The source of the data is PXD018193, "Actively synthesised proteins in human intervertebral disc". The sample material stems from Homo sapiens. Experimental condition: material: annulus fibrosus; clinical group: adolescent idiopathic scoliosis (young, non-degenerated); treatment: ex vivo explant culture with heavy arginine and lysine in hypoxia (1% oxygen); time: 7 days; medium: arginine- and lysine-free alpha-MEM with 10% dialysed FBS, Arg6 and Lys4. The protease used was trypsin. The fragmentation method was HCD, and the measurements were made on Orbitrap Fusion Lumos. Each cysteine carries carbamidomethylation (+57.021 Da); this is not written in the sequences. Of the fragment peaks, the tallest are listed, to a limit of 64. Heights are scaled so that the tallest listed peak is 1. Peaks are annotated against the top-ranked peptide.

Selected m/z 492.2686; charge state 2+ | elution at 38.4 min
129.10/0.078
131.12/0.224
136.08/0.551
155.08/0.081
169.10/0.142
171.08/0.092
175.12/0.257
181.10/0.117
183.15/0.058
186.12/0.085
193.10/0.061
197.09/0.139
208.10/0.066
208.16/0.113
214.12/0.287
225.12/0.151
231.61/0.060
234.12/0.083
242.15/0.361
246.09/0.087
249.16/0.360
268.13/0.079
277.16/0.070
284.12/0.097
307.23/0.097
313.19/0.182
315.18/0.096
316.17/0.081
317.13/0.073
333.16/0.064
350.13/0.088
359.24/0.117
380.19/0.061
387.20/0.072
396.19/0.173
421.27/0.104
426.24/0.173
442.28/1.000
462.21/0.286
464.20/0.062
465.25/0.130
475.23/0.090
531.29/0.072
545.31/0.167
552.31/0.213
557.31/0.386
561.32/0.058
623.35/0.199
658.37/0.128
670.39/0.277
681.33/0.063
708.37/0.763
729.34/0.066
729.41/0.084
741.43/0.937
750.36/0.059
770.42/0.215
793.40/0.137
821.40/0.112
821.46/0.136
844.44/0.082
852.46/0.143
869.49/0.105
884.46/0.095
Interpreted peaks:
208.16  y2 +GK(+4)
307.23  y3 +V
421.27  y4 +N
552.31  y5 +M
623.35  y6 +A
770.42  y7 +F
884.46  y8 +N
214.12  b2 +VN
197.09  b2-NH3
186.12  a2
Leading candidate: VNFAMNVGK(+4)
ID confidence: 0.90
Other candidates: -
Chemical formula: C43H66[2H]4N12O12S; Explained intensity: 14%; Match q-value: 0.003; Source protein: Pyruvate kinase PKM (PKM, P14618); Position in protein: 490-498; Protein's organism: Homo sapiens; Order taken from the database: G8-K9